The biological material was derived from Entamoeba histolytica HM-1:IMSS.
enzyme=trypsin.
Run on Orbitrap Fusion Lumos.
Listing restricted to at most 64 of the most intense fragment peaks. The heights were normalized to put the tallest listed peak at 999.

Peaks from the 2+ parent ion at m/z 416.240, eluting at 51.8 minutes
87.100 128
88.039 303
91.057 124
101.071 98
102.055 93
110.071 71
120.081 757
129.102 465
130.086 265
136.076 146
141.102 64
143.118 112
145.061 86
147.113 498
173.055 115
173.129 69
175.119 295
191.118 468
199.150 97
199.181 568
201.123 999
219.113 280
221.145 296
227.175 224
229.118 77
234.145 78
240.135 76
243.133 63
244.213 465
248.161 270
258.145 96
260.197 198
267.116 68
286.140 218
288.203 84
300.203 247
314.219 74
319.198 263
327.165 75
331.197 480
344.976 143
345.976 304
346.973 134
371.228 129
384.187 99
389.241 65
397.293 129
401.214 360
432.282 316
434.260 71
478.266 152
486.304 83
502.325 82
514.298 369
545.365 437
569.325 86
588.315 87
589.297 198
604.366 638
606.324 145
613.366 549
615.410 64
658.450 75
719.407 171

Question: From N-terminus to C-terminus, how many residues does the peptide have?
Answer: It has 7 residues.

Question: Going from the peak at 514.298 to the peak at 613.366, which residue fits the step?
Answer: For a gap of 99.068, the match is valine (V), with residue mass 99.068.

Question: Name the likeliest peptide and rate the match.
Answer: AFVLPER
Est. probability: 85%

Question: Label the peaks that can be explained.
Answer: 175.119 -> y1 | 401.214 -> y3 | 514.298 -> y4 | 613.366 -> y5 | 219.113 -> b2 | 384.187 -> y3-NH3 | 191.118 -> a2 | 102.055 -> imm. E | 120.081 -> imm. F

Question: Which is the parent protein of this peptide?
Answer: Uncharacterized protein (EHI_112850, C4M9M4), residues 153 to 159.

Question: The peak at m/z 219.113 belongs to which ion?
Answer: The ion at m/z 219.113 is b2, corresponding to the first 2 residues (AF), charge 1+.

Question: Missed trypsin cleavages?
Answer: No, none.

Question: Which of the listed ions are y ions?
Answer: y1, y3, y4 and y5.